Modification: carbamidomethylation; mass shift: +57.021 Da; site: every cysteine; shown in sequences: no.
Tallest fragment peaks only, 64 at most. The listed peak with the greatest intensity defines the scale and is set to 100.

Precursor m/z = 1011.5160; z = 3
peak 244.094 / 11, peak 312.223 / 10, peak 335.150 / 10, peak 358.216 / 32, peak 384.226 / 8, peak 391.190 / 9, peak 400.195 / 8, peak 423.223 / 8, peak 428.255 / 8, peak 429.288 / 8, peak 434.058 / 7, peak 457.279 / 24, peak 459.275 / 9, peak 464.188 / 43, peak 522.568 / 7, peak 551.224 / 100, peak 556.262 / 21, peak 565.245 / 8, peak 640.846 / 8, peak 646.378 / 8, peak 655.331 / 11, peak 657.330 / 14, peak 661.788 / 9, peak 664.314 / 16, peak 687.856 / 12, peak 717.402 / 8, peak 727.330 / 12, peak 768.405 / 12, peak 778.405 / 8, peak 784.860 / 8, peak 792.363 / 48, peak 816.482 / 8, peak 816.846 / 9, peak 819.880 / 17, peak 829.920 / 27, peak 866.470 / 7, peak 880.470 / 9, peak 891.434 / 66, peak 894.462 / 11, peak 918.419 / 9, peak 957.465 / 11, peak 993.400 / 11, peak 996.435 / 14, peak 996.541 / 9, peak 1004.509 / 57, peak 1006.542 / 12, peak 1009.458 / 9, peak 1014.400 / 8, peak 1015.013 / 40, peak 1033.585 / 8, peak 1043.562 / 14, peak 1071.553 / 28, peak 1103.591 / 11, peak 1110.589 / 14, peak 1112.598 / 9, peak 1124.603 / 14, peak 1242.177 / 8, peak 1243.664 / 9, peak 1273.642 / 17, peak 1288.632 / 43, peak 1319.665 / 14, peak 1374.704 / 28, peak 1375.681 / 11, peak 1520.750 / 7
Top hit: MLIVPDVQDVYTPLETDVIVQLSECR (confidence 99%)
Molecular formula: C133H218N32O44S2 | Calculated monoisotopic mass: 3031.5246 Da | Share of listed intensity explained: 56% | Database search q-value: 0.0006 | Observed mass: 3031.526 Da | Order not fixed by the main ion series: M1-I3, P5-V10, P13-E15, T16-D17, C25-R26
Fragment ions:
244.094 → QD internal
335.150 → y2
358.216 → b3
429.288 → a4
457.279 → b4
464.188 → y3
551.224 → y4
556.262 → PLETD internal
655.331 → PLETDV internal
664.314 → y5
792.363 → y6
829.920 → y14(2+)
891.434 → y7
1004.509 → y8
1103.591 → y9
1110.589 → b10
1273.642 → b11
1288.632 → y22(2+)
1319.665 → y11
1374.704 → b12

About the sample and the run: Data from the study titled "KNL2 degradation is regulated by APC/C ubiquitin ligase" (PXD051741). The sample analysed here came from Arabidopsis thaliana. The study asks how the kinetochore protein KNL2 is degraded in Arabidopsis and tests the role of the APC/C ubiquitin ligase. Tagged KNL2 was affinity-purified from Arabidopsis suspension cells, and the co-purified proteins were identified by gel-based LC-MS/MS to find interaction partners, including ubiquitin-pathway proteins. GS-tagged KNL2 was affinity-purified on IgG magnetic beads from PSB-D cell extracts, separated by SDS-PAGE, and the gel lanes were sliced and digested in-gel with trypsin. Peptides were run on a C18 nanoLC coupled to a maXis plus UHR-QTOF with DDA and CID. Recorded for this sample: extract: IgG bead affinity purification, in-gel tryptic digest. Digestion: trypsin. Measurements were performed with maXis as the instrument.